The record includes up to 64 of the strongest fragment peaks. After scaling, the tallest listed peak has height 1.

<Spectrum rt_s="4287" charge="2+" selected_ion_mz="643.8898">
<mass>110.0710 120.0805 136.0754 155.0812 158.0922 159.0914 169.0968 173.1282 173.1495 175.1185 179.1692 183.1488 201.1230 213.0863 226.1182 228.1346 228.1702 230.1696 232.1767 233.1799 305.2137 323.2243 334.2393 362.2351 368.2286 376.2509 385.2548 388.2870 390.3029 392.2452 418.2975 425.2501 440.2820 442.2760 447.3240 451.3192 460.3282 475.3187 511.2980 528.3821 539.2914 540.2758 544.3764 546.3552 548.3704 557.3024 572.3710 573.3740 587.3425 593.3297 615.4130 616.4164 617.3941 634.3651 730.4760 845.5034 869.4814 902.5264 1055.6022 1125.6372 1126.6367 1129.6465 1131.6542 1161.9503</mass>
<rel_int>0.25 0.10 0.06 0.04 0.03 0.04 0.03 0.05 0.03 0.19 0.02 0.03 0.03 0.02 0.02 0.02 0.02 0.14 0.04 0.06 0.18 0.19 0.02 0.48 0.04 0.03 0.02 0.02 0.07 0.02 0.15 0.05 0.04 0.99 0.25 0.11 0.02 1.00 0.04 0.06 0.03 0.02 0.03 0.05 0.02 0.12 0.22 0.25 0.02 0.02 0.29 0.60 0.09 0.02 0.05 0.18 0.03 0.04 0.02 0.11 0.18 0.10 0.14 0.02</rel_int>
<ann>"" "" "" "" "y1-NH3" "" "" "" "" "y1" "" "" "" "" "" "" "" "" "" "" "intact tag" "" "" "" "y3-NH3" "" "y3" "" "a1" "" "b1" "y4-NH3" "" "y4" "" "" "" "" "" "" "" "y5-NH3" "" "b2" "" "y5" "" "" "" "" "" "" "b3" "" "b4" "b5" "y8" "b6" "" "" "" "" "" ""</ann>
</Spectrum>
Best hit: [+304.2071]-IQALN[+0.9840]GPLR 99%
Modified residues: a TMTpro tag on the N-terminus and deamidation on N5
Molecular formula: C51[13C]7H100N14[15N]2O16
Calculated monoisotopic mass: 1285.7679 Da
Share of listed intensity explained: 30%
Source protein: Tenascin (TNC, P24821)
Position in protein: 1955-1963
Order not shown by the fragments: P7-L8

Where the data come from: This one is from Homo sapiens. The protease used was trypsin. Instrument: Orbitrap Exploris 480 (fragmentation by HCD).